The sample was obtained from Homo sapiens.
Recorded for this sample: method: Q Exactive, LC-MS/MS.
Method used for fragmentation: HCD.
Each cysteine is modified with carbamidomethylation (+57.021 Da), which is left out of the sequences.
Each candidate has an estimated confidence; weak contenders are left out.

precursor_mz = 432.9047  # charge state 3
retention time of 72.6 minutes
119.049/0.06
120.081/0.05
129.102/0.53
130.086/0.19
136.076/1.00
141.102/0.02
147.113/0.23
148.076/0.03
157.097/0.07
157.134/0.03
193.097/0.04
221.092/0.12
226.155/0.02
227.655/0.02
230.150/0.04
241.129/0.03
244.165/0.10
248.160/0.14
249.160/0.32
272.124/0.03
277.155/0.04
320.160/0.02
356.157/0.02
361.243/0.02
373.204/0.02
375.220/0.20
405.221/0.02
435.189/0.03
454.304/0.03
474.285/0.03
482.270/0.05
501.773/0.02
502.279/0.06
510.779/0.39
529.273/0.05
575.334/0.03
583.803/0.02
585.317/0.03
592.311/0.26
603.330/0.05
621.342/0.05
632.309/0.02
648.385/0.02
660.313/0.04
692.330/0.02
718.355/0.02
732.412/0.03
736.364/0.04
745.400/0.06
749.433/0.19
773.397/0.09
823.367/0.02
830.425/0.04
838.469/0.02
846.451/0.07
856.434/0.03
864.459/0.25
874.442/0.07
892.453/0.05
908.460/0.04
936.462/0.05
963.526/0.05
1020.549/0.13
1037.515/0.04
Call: IYGVDTRMLTK (very strong, 99%)
Elemental formula: C57H97N15O17S
Calculated monoisotopic mass: 1295.6908 Da
Matched intensity: 79%
Source protein: Carbamoyl-phosphate synthase [ammonia], mitochondrial (CPS1, P31327)
Measured neutral mass: 1295.692 Da
Explained peaks:
* 129.102 = y1-H2O
* 130.086 = y1-NH3
* 136.076 = Y immonium
* 147.113 = y1
* 157.097 = internal-GV
* 193.097 = internal-YG-CO
* 221.092 = internal-YG
* 230.150 = y2-H2O
* 248.160 = y2
* 249.160 = a2
* 272.124 = internal-GVD
* 277.155 = b2
* 320.160 = internal-YGV
* 361.243 = y3
* 375.220 = y6 2+
* 435.189 = internal-YGVD
* 482.270 = y8 2+
* 501.773 = y9-H2O 2+
* 502.279 = internal-TRML
* 510.779 = y9 2+
* 583.803 = y10-NH3 2+
* 592.311 = y10 2+
* 648.385 = y5
* 732.412 = y6-NH3
* 749.433 = y6
* 846.451 = y7-H2O
* 864.459 = y7
* 908.460 = a8
* 936.462 = b8
* 963.526 = y8
* 1020.549 = y9